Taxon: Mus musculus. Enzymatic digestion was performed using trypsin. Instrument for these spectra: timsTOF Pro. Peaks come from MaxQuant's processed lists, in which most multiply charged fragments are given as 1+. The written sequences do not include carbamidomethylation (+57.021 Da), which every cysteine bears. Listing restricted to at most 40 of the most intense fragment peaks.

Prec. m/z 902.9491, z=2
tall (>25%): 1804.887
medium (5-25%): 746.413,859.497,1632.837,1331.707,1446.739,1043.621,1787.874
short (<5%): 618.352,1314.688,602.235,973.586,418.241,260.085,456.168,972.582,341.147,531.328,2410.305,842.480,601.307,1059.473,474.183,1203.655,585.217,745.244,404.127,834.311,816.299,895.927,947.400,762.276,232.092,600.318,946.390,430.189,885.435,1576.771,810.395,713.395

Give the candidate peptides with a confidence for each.
GDSVDQCALIQSIRDK (near certain, 99%)

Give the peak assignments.
ion	m/z
a3	232.092
b3	260.085
b4-H2O	341.147
y3	418.241
int SVDQ	430.189
b5-H2O	456.168
b5	474.183
y4	531.328
b6-NH3	585.217
b6	602.235
y5	618.352
b7-NH3	745.244
y6	746.413
b7	762.276
y7-NH3	842.480
y7	859.497
b9	946.390
b9 M+1	947.400
y8	972.582
y9	1043.621
b10	1059.473
y10	1203.655
y11-NH3	1314.688
y11	1331.707
y12	1446.739
y14	1632.837
parent	1804.887

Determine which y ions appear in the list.
y3, y4, y5, y6, y7, y8, y9, y10, y11, y12 and y14.